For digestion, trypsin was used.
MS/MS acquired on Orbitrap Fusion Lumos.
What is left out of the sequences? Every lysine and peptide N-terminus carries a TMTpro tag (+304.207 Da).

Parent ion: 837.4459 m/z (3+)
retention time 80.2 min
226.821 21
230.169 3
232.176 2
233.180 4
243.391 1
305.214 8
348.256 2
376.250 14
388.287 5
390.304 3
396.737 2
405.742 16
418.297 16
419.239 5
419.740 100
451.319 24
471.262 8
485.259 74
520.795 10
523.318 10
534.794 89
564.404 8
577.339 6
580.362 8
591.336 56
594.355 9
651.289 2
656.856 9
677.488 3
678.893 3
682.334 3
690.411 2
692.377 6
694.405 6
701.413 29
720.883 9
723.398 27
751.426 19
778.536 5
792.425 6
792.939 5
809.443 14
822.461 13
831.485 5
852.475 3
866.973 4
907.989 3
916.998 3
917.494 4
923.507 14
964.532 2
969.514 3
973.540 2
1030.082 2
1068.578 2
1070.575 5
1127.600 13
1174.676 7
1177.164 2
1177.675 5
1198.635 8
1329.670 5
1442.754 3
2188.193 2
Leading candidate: IPADHMVLMAGFTAGNEK (very likely)
Mass error: -6.4 ppm
Matched intensity: 69%
Bond coverage: 15 of 17
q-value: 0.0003
Measured neutral mass: 2509.316 Da
Interpreted peaks: 305.214 is intact tag, 390.304 is a1, 418.297 is b1, 419.740 is b5^2, 451.319 is y1, 485.259 is b6^2, 534.794 is b7^2, 580.362 is y2, 591.336 is b8^2, 651.289 is internal-PADHMV, 656.856 is b9^2, 692.377 is b10^2, 694.405 is y3, 701.413 is b4, 720.883 is b11^2, 751.426 is y4, 822.461 is y5, 923.507 is y6, 969.514 is b6, 1068.578 is b7, 1070.575 is y7, 1127.600 is y8, 1198.635 is y9, 1329.670 is y10, 1442.754 is y11